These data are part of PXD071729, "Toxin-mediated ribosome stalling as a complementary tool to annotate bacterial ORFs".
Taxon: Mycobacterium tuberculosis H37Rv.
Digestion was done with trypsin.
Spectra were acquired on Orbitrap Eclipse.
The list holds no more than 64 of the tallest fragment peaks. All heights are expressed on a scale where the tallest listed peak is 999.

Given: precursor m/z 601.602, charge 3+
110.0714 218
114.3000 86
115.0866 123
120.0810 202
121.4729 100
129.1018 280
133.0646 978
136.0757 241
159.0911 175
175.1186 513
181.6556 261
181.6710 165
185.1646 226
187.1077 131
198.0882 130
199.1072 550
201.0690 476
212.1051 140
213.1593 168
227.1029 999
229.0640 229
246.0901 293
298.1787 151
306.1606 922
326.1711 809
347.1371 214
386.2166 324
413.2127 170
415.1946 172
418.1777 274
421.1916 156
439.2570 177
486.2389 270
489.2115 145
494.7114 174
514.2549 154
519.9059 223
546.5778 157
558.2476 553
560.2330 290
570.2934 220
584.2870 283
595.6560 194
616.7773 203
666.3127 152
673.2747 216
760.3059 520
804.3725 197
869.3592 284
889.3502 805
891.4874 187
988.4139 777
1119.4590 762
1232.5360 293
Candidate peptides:
1) MNPEVLMVESDHDMR (prob. 0.99)
Formula: C73H119N21O26S3 | Calculated monoisotopic mass: 1801.7797 Da | Share of listed intensity explained: 62% | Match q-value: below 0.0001 | From protein: Siderophore exporter MmpL5 (mmpL5, P9WJV1) | Measured neutral mass: 1801.784 Da | Stretches of unproven order: M1-N2, P3-E4
Peak assignments: 110.0714 is imm. H | 175.1186 is y1 | 185.1646 is internal VL-CO | 199.1072 is internal PE-CO | 212.1051 is internal NP | 213.1593 is internal VL | 227.1029 is internal PE | 229.0640 is b2-NH3 | 246.0901 is b2 | 306.1606 is y2 | 326.1711 is internal PEV | 421.1916 is y3 | 439.2570 is internal PEVL | 494.7114 is y8²⁺ | 519.9059 is y13³⁺ | 558.2476 is y4 | 560.2330 is y9²⁺ | 570.2934 is internal PEVLM | 616.7773 is y10²⁺ | 666.3127 is y11²⁺ | 673.2747 is y5 | 760.3059 is y6 | 889.3502 is y7 | 988.4139 is y8 | 1119.4590 is y9 | 1232.5360 is y10